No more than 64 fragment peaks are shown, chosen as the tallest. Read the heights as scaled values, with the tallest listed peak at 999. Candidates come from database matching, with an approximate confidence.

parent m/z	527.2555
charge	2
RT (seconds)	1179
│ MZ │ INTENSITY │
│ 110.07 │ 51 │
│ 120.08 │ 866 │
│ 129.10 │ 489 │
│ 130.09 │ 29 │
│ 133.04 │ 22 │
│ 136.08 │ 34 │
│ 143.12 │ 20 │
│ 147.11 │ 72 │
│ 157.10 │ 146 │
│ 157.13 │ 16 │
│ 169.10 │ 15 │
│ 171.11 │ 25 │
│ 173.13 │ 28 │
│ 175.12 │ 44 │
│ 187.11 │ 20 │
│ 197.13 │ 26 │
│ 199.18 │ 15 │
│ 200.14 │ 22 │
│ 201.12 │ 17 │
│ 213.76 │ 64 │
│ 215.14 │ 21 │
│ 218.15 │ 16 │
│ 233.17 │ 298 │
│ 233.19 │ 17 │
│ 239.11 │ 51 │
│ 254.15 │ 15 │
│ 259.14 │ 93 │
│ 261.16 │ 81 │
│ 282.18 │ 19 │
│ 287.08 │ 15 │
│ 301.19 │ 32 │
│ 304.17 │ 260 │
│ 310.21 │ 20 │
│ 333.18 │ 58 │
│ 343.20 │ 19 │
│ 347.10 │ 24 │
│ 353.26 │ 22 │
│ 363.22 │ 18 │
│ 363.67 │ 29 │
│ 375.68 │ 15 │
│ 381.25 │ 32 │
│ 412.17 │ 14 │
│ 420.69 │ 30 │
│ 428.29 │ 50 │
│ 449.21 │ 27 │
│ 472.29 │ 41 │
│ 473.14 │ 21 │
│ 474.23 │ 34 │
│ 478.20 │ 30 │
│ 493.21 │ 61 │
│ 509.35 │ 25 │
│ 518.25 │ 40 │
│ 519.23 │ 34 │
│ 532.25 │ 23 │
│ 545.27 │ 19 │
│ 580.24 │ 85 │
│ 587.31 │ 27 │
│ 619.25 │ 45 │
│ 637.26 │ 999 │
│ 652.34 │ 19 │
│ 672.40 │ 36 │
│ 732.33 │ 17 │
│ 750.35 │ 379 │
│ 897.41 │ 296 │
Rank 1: GVFLGSC[Carbamidomethyl]GEK (0.99)
Modifications: carbamidomethylation on C7 | Molecular formula: C45H72N12O15S | Mass error: +0.3 ppm | Backbone bonds with an ion: 7 of 9 | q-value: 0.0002 | Precursor neutral mass: 1052.496 Da | Residues the ladder does not order: G1-V2, G8-E9
Explained peaks: 120.08 (F immonium); 129.10 (a2+); 130.09 (y1-NH3+); 133.04 (C(cam) immonium); 143.12 (LG-CO internal); 147.11 (y1+); 157.10 (b2+); 171.11 (LG internal); 233.17 (FL-CO internal); 261.16 (FL internal); 304.17 (b3+); 333.18 (y3+); 347.10 (C[Carbamidomethyl]GE internal); 375.68 (y7++); 449.21 (y8++); 493.21 (y4+); 518.25 (prec-H2O++); 580.24 (y5+); 619.25 (y6-H2O+); 637.26 (y6+); 732.33 (y7-H2O+); 750.35 (y7+); 897.41 (y8+)

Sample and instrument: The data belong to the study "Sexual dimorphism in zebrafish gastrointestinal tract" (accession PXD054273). The sample is from Danio rerio. Conditions of this sample: material: gastrointestinal tract. Proteins were proteolysed with trypsin. Fragmentation: HCD; instrument: Q Exactive HF.